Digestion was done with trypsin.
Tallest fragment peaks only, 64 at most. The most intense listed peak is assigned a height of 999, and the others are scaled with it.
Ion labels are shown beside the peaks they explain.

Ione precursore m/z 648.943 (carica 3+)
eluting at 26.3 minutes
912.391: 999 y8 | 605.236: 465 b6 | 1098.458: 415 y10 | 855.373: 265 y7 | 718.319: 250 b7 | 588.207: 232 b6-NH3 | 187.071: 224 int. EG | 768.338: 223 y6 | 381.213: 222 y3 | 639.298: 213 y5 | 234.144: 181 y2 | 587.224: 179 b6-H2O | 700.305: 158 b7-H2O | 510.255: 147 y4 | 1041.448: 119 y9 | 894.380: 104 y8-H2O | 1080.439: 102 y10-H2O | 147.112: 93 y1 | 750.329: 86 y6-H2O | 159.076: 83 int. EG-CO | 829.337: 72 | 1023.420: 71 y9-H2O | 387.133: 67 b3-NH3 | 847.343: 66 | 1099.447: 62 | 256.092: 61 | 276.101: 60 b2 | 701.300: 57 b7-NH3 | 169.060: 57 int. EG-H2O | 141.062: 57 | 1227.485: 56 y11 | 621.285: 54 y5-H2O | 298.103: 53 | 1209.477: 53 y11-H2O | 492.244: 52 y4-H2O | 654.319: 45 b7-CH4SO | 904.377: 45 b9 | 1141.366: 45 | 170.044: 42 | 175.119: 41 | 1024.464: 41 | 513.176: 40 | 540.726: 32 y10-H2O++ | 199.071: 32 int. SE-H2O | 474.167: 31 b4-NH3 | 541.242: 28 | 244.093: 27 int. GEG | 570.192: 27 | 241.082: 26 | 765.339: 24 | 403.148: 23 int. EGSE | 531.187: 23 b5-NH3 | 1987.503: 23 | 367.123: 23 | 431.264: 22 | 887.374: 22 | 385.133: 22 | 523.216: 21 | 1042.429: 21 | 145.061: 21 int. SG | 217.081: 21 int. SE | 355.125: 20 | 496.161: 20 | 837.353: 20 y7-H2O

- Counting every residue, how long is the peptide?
  It has 18 residues.

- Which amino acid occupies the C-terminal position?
  That is lysine (K).

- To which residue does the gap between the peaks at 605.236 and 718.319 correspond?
  A difference of 113.083 is observed; it matches leucine or isoleucine (L/I), residue mass 113.084.

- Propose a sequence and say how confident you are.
  QM[Oxidation]QSGGLEGEGSEEEFSK
Match confidence: secure, 99%

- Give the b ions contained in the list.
  b2, b6, b7 and b9.

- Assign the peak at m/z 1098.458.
  Peak at m/z 1098.458, assigned y10: the last 10 residues (GEGSEEEFSK), charge 1+.